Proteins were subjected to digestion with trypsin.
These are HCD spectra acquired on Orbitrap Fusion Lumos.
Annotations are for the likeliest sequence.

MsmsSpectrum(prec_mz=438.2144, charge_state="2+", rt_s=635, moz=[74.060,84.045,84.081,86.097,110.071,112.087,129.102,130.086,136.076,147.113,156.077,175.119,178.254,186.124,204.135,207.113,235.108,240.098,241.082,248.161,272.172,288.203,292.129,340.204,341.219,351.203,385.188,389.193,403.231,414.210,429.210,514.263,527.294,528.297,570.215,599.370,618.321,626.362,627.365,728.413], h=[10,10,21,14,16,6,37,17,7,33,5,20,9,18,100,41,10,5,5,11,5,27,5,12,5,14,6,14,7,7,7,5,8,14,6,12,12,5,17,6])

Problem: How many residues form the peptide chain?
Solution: It contains 7 residues.

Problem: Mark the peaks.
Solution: 84.045 imm E-18; 86.097 imm L/I; 112.087 imm R-17; 175.119 y1; 240.098 b2-18; 241.082 b2-17; 288.203 y2; 403.231 y3; 429.210 precursor-18(2+); 514.263 y4-17; 570.215 b5-18; 618.321 y5

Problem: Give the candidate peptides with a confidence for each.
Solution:
- QESQDLR (confident, 99%)

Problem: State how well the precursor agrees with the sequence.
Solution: From the calculated m/z, 438.2145, an error of -0.2 ppm follows.

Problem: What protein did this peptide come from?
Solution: Nucleolar and spindle-associated protein 1 (NUSAP1, Q9BXS6), residues 122 to 128.